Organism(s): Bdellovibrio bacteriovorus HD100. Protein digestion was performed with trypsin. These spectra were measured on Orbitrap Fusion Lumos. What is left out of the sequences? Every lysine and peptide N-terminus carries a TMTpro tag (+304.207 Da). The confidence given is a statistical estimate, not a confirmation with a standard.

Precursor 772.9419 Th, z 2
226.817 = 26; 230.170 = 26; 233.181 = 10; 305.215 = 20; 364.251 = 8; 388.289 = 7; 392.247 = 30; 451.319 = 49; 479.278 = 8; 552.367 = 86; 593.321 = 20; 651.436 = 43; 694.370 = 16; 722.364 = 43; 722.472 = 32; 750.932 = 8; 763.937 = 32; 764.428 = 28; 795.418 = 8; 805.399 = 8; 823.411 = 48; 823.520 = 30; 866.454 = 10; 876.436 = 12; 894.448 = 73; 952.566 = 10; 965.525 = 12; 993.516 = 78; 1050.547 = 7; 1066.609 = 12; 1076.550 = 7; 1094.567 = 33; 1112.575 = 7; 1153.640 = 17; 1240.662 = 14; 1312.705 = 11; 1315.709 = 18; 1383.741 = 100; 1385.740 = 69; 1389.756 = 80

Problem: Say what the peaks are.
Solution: {"552.367": "y2", "993.516": "b7", "894.448": "b6", "451.319": "y1", "823.411": "b5", "651.436": "y3", "722.364": "b4", "1094.567": "b8", "722.472": "y4", "763.937": "parent-H2O^2", "823.520": "y5", "392.247": "b1", "764.428": "parent-NH3^2", "593.321": "b3", "305.215": "cleaved tag", "1153.640": "y8", "694.370": "a4", "876.436": "b6-H2O", "1066.609": "y7", "965.525": "a7", "952.566": "y6", "866.454": "a6", "364.251": "a1", "805.399": "b5-H2O", "479.278": "b2", "795.418": "a5", "1076.550": "b8-H2O"}

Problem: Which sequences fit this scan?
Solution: SSNETAVTK
Chance of being right: 99%

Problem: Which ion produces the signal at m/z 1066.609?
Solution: At m/z 1066.609 the ion is y7, which denotes the last 7 residues (NETAVTK), charge 1+.

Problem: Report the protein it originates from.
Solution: Putative hemagglutinin/hemolysin-related protein (Bd0209, Q6MR86), residues 126 to 134.

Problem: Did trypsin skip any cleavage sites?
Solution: No site was missed.

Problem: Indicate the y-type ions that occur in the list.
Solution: y1, y2, y3, y4, y5, y6, y7 and y8.